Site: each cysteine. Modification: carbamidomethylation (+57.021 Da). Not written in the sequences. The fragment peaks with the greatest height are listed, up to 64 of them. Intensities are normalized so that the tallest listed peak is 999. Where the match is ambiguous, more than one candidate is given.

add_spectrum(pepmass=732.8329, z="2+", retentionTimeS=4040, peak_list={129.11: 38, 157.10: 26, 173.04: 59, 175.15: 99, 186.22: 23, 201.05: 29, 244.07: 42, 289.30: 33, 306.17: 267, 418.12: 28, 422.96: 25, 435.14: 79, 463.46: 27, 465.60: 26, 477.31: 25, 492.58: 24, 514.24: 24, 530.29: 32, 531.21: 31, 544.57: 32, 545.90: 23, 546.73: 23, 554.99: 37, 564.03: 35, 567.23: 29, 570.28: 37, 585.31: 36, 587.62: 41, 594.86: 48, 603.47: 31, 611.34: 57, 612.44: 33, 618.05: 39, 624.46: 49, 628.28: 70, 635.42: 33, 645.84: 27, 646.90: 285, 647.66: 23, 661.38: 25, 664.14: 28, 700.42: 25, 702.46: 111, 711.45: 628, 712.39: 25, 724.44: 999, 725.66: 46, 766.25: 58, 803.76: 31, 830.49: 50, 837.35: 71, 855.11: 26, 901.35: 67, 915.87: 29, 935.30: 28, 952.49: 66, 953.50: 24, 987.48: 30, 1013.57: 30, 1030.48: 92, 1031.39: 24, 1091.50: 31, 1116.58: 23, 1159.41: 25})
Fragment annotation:
* 175.15 = y1
* 306.17 = y2
* 435.14 = y3
* 635.42 = y5
* 766.25 = y6
* 837.35 = y7
* 952.49 = y8
* 646.90 = y11²⁺
* 173.04 = b1
* 244.07 = b2
* 628.28 = b5
* 830.49 = b7
* 901.35 = b8
* 1030.48 = b9
* 1159.41 = b10
* 157.10 = y1-H2O
* 418.12 = y3-NH3
* 935.30 = y8-NH3
* 1091.50 = y9-NH3
* 953.50 = y8 isotope
* 1031.39 = b9 isotope
Leading candidate: (carb)-EALRDAMAEEMR (probable)
Theoretical neutral mass: 1463.6497 Da
Intensity explained: 34%
Cleavages seen: 10 of 11
Order taken from the database: L3-R4

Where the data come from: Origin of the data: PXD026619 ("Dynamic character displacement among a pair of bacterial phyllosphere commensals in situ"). The study's record names Rhizobium sp. Leaf68 and Sphingomonas sp. Leaf257. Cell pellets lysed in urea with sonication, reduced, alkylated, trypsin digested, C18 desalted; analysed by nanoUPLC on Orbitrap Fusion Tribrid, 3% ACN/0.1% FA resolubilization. Proteolytic enzyme: trypsin. Instrument: Orbitrap Fusion (fragmentation by HCD). Fragment masses are of low resolution, good to about 0.5 m/z.